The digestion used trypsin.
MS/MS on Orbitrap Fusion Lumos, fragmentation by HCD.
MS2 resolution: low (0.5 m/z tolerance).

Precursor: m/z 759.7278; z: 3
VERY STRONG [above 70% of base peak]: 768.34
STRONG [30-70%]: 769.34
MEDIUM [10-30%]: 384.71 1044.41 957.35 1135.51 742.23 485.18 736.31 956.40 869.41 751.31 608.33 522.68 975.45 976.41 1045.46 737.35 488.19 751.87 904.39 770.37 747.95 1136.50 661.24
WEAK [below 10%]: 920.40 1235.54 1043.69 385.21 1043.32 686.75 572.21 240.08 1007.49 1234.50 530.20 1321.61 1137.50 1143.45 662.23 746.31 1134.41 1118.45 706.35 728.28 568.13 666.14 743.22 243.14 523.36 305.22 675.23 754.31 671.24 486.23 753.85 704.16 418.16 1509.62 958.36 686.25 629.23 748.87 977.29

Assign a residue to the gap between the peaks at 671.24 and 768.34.
Subtraction gives 97.10, which matches the residue mass of proline (P) (97.05).

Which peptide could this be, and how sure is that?
[Gln->pyro-Glu]-QKPTGIGAPAAC[Carbamidomethyl]VSSTPSVPAAAR
Estimated probability: 99%

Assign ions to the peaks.
240.08,b(2)
243.14,y(5)++
384.71,y(8)++
485.18,y(5)
486.23,y(5) 13C
488.19,b(11)++
522.68,y(11)++
568.13,b(12)++
572.21,y(12)++
608.33,b(6)
661.24,b(14)++
671.24,y(7)
736.31,b(8)
746.31,b(16)-H2O++
751.31,y(8)-NH3
753.85,p-H2O+++
768.34,y(8)
769.34,y(8) 13C
869.41,y(9)
904.39,b(10)
920.40,y(20)++
956.40,y(10)
957.35,b(11)-H2O
975.45,b(11)
1007.49,b(22)-H2O++
1118.45,b(12)-NH3
1135.51,b(12)
1136.50,b(12) 13C
1234.50,b(13)
1321.61,b(14)
1509.62,b(16)

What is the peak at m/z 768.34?
m/z 768.34, ion y(8), the last 8 residues (PSVPAAAR), charge 1+.

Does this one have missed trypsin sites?
Missed sites: 0.

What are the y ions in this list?
y5, y7, y8, y9, y10, y11, y12 and y20.